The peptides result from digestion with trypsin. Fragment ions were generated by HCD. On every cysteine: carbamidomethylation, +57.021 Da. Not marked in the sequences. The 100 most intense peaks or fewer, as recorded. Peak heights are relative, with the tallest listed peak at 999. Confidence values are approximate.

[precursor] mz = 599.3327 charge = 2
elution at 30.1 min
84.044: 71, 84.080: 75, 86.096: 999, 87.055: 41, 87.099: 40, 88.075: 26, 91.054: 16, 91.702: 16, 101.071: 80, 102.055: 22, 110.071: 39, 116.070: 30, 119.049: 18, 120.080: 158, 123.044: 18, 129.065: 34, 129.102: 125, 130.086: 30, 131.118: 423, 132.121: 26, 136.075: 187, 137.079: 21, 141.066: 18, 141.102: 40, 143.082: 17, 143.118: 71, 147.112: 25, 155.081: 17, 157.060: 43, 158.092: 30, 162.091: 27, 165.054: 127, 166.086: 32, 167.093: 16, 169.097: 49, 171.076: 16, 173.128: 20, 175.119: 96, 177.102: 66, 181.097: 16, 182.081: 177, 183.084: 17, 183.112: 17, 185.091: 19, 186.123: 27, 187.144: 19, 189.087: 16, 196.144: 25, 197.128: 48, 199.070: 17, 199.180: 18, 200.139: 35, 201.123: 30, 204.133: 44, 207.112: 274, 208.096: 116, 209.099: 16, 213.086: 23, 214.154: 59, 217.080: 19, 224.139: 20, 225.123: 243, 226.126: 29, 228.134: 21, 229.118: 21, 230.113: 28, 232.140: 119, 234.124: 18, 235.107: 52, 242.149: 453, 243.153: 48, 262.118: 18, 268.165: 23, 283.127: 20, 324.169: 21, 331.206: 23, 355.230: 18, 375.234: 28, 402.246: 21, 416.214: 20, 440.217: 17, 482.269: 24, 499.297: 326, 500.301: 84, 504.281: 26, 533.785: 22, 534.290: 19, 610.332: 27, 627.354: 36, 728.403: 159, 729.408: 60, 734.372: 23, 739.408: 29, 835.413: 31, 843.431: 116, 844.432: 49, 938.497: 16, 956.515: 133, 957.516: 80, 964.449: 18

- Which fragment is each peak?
  84.044 → Q-NH3 immonium
86.096 → L/I immonium
87.099 → L/I immonium+i
101.071 → Q immonium
141.102 → int PA-CO
158.092 → y1-NH3
169.097 → int PA
175.119 → y1
189.087 → int DT-CO
199.070 → int DT-H2O
201.123 → int LD-CO
214.154 → a2
217.080 → int DT
224.139 → b2-H2O
225.123 → b2-NH3
226.126 → b2-NH3+i
228.134 → int AVG
229.118 → int LD
230.113 → int TQ
232.140 → y2
242.149 → b2
243.153 → b2+i
268.165 → int PAV
331.206 → y3
355.230 → b3
402.246 → y4
482.269 → y5-NH3
499.297 → y5
500.301 → y5+i
533.785 → y10-H2O^2
534.290 → y10-H2O^2+i
610.332 → y6-NH3
627.354 → y6
728.403 → y7
729.408 → y7+i
843.431 → y8
844.432 → y8+i
938.497 → y9-H2O
956.515 → y9
957.516 → y9+i

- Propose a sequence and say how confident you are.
  LQLDTQPAVGR (very high, 99%)

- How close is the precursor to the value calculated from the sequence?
  theoretical_mz=599.3329; error=-0.4 ppm.

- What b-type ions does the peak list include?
  b2 and b3.

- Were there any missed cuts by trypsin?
  No missed cleavages.